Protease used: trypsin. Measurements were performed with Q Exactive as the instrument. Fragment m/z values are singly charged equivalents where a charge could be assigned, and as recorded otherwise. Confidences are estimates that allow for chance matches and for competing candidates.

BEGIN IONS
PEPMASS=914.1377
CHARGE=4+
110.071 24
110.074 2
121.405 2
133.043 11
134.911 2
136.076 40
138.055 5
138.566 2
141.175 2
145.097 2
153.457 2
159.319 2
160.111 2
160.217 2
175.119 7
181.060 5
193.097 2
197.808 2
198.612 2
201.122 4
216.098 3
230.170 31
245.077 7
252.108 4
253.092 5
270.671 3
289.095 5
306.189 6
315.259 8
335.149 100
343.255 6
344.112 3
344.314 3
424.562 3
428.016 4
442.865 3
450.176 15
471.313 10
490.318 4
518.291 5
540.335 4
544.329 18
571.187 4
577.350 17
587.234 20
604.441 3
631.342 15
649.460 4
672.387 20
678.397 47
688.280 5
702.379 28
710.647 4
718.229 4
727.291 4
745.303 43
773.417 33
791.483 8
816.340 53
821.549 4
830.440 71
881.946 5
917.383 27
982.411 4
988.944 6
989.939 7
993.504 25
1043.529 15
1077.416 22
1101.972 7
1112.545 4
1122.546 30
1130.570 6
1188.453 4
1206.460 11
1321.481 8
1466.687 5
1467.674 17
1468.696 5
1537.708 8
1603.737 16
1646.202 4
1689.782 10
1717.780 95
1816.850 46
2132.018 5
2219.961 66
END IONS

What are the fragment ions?
175.119 -> y1 +R; 335.149 -> y2 +C(cam); 450.176 -> y3 +N(deam); 587.234 -> y4 +H; 688.280 -> y5 +T; 745.303 -> y6 +G; 816.340 -> y7 +A; 917.383 -> y8 +T; 1077.416 -> y9 +C(cam); 1206.460 -> y10 +E; 1321.481 -> y11 +D; 343.255 -> b1 +(tmt)-I; 471.313 -> b2 +Q; 631.342 -> b3 +C(cam); 702.379 -> b4 +A; 773.417 -> b5 +A; 830.440 -> b6 +G; 993.504 -> b7 +Y; 1122.546 -> b8 +E; 1466.687 -> b11 +QSE; 1603.737 -> b12 +H; 1717.780 -> b13 +N; 1816.850 -> b14 +V; 988.944 -> b15^2+ +C(cam); 2219.961 -> b17 +QD; 727.291 -> y6-H2O; 1188.453 -> y10-H2O; 1101.972 -> b17-NH3^2+; 315.259 -> a1; 1689.782 -> a13; 216.098 -> int QS; 245.077 -> int DE; 252.108 -> int HN; 253.092 -> int HN(deam); 289.095 -> int QC(cam); 110.071 -> immonium H; 133.043 -> immonium C(cam); 136.076 -> immonium Y; 230.170 -> cleaved tag

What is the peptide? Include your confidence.
(tmt)-IQC(cam)AAGYEQSEHNVC(cam)QDIDEC(cam)TAGTHN(deam)C(cam)R
ID confidence: high

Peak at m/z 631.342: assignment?
At m/z 631.342: b3, corresponding to the first 3 residues (IQC), charge 1+.

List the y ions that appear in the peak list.
y1, y2, y3, y4, y5, y6, y7, y8, y9, y10 and y11.

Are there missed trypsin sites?
None were missed.